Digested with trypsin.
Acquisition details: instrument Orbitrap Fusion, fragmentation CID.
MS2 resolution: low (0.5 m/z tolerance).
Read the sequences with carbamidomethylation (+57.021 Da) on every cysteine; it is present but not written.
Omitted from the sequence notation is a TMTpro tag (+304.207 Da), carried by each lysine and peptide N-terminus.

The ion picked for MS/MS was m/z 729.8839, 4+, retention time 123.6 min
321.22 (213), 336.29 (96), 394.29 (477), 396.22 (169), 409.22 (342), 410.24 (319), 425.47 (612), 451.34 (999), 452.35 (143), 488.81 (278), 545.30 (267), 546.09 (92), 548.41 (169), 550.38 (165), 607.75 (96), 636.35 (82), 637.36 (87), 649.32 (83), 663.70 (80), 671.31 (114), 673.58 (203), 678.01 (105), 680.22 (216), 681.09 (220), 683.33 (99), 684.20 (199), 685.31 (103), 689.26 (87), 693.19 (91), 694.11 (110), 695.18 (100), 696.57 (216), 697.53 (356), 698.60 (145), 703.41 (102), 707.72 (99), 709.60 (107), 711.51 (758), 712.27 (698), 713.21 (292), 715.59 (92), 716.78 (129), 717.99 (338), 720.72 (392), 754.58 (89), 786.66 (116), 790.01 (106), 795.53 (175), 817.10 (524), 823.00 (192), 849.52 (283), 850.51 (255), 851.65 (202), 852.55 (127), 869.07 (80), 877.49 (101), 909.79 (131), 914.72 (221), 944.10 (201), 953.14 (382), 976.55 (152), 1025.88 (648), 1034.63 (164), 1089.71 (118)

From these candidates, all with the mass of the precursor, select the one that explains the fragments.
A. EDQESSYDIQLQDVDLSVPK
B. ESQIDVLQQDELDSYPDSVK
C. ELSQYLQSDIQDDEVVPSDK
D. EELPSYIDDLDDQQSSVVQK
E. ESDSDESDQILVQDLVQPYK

B, i.e. ESQIDVLQQDELDSYPDSVK.

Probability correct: 99%
Fragment ions: 425.47 [y5++]; 451.34 [y1]; 452.35 [y1 isotope]; 550.38 [y2]; 637.36 [y3]; 649.32 [b3]; 786.66 [y11++ or b11-H2O++]; 795.53 [b11++]; 849.52 [y5]; 877.49 [b5]; 909.79 [b13++]; 914.72 [y13++]; 953.14 [b14++]; 976.55 [b6]; 1034.63 [b15++]; 1089.71 [b7]